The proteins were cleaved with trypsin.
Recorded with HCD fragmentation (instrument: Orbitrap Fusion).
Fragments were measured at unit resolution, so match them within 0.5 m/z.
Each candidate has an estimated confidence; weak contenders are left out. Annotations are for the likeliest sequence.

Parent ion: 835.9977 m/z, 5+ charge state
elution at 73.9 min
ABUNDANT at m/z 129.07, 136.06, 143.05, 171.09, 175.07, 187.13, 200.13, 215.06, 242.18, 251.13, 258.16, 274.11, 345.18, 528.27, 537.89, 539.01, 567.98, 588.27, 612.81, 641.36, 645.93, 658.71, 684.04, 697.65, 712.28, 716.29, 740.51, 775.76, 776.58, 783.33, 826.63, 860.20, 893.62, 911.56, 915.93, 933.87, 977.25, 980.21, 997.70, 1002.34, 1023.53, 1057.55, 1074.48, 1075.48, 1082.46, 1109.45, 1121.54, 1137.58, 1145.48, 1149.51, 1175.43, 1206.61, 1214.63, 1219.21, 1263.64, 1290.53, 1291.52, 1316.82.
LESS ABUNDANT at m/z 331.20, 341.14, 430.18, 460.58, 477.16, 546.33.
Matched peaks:
  175.07 y1 +R
  641.36 y5
  712.28 y6 +A
  783.33 y7 +A
  977.25 y9 +GH
  1074.48 y10 +P
  537.89 y10^2+
  1175.43 y11 +T
  588.27 y11^2+
  1290.53 y12 +D
  645.93 y12^2+
  826.63 y15^2+ +TFL
  1214.63 y22^2+
  1023.53 y28^3+
  171.09 b2 +VA
  258.16 b3 +S
  1206.61 b24^2+
  477.16 y4-NH3
  143.05 a2
  136.06 imm Y
  1075.48 y10 iso1
  1291.52 y12 iso1
Call: VASGEAGGITQHIGAYHVETDNGM[Oxidation]ITFLDTPGHAAFTSMR - good, 90%
Modified residues: oxidation on M24 | Formula: C180H275N51O60S2 | Theoretical neutral mass: 4174.9477 Da | Error: +1.1 ppm | Explained intensity: 41% | Bond coverage: 14 of 39 | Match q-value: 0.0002 | Observed mass: 4174.952 Da | Stretches of unproven order: V1-A2, G4-H12, I13-V18, E19-M24, T26-L28, G32-H33, F36-M39